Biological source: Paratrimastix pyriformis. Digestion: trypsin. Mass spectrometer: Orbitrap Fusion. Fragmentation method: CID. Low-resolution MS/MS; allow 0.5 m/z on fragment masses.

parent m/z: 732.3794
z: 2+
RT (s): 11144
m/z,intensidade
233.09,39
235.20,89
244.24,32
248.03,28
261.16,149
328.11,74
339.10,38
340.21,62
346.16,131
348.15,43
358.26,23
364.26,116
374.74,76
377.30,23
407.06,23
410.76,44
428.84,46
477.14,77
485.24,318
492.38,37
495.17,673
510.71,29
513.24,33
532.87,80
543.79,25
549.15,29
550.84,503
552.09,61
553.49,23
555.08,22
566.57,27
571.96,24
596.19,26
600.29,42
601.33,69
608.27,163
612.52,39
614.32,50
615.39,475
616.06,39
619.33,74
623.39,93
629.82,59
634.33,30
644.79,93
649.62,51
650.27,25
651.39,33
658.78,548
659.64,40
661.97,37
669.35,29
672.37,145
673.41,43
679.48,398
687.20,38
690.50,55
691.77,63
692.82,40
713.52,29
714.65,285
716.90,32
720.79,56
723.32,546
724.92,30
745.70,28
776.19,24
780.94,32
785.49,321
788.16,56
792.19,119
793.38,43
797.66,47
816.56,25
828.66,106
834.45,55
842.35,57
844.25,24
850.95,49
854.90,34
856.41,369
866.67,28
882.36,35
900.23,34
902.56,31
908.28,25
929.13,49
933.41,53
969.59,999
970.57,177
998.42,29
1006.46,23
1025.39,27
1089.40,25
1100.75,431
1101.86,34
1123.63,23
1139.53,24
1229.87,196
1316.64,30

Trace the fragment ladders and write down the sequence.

The precursor appears at m/z 732.3794 with charge 2+; its neutral mass is 1462.744 Da.

In the y series, reading runs from the C-terminus and begins at water plus a proton (19.018):
y2 235.20: +216.18 = a gap consistent with D + T, or E + S
y3 364.26: +129.06 = E
y4 495.17: +130.91 = M
y5 608.27: +113.10 = L/I
y6 679.48: +71.21 = A
y7 792.19: +112.71 = L/I
y9 1006.46: +214.27 = a gap consistent with D + V, or L/I + T
Gap from the last y ion to MH+: 457.29 = a gap consistent with D + L/I, or E + V, or M + P, or N + N, after taking off the terminal +229.16

b ladder from the N-terminus, baseline proton = 1.007:
b ion 672.37: +671.36 = a gap that this step does not resolve
b ion 785.49: +113.12 = L/I
b ion 856.41: +70.92 = A
b ion 969.59: +113.18 = L/I
b ion 1100.75: +131.16 = M
b ion 1229.87: +129.12 = E
b ion 1316.64: +86.77 = S
From the last b ion up to MH+ less water: 129.10 = E

Result: [457.29 Da][214.27 Da]LALMESE, incomplete where a mass is shown. Read L as L or I.

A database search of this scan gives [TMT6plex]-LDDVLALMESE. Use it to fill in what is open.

- [TMT6plex]-LD: calculated 457.274, observed 457.29
- DV: calculated 214.095, observed 214.27
Total: 1462.743 Da calculated, 1462.744 Da from the precursor.

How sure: confident, 99%
Identified fragments: 969.59 -> b7 | 495.17 -> y4 | 723.32 -> p-H2O++ | 1100.75 -> b8 | 679.48 -> y6 | 856.41 -> b6 | 785.49 -> b5 | 1229.87 -> b9 | 970.57 -> b7 13C | 608.27 -> y5 | 672.37 -> b4 | 346.16 -> y3-H2O | 792.19 -> y7 | 364.26 -> y3 | 828.66 -> a6 | 235.20 -> y2 | 477.14 -> y4-H2O | 673.41 -> b4 13C | 793.38 -> y7 13C | 1101.86 -> b8 13C | 1316.64 -> b10 | 1006.46 -> y9